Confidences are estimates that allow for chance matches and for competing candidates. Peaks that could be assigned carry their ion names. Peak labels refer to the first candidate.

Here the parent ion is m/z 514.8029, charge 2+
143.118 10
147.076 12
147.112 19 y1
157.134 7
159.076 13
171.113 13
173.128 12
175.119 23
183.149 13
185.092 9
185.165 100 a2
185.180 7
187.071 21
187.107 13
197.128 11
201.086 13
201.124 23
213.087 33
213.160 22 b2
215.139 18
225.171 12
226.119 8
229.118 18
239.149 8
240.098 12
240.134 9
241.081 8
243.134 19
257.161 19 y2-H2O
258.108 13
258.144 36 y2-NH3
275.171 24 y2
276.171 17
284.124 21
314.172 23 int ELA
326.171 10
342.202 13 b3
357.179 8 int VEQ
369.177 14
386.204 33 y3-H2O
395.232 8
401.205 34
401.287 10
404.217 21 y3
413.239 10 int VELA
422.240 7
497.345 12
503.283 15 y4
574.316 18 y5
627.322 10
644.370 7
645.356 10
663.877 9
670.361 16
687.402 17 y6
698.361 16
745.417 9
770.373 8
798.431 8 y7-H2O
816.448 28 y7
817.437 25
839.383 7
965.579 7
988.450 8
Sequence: LVELAVEQK
Reliability: 0.99
Mass error: -0.1 ppm; Backbone bonds with an ion: 7 of 8; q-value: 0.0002; Organism: Madurella mycetomatis; Precursor neutral mass: 1027.591 Da; Termini: one end was not made by the enzyme; Order taken from the database: L1-V2

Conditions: The material is from Madurella mycetomatis. Madurella mycetomatis grain formation was studied in a Galleria mellonella larval infection model by transcriptomics. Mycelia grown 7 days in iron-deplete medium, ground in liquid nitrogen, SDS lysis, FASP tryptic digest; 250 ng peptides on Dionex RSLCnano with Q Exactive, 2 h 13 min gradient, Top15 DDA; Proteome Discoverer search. Sample details: strain: MM55; material: mycelia; treatment: iron limitation; time: 7 days; medium: iron-deplete yeast nitrogen base with glucose and glutamine, pH 6.5; extract: SDS lysate, FASP tryptic digest. Cleaved with trypsin. Acquisition details: instrument Q Exactive, fragmentation HCD.